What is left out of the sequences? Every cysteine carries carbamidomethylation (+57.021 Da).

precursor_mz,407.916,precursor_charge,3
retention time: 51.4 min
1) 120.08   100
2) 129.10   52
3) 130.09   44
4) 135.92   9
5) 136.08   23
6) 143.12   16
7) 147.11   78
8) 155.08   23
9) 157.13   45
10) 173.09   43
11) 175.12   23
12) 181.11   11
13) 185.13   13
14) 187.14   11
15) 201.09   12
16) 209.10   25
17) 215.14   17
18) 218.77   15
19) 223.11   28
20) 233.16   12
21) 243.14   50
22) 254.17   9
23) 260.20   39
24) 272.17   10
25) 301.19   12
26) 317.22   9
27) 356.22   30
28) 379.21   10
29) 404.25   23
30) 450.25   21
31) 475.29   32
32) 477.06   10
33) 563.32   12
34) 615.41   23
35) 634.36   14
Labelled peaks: 147.11 y1 +K, 260.20 y2 +I, 317.22 y3 +G, 404.25 y4 +S, 475.29 y5 +A, 185.13 b2 +AI, 450.25 b5 +AHG, 563.32 b6 +L, 634.36 b7 +A, 129.10 y1-H2O, 130.09 y1-NH3, 157.13 a2
Possible sequences:
#1 AIAHGLAIASGIK: 99%
Modifications: none
Theoretical neutral mass: 1220.7241 Da
Matched intensity: 42%
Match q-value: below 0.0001
Protein match: Probable cytosol aminopeptidase (pepA, B4F2N1)
Position in protein: 173-185
Precursor neutral mass: 1220.726 Da
Residues the ladder does not order: A1-I2, A3-G5

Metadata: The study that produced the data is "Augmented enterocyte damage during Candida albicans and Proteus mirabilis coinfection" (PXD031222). Organisms in this study: Candida albicans and Proteus mirabilis HI4320. Experimental condition: strain: HI4320; medium: KBM cell culture medium; treatment: none (unconditioned medium); time: 5 h. Peptides were produced with trypsin as the protease. The instrument was Q Exactive HF.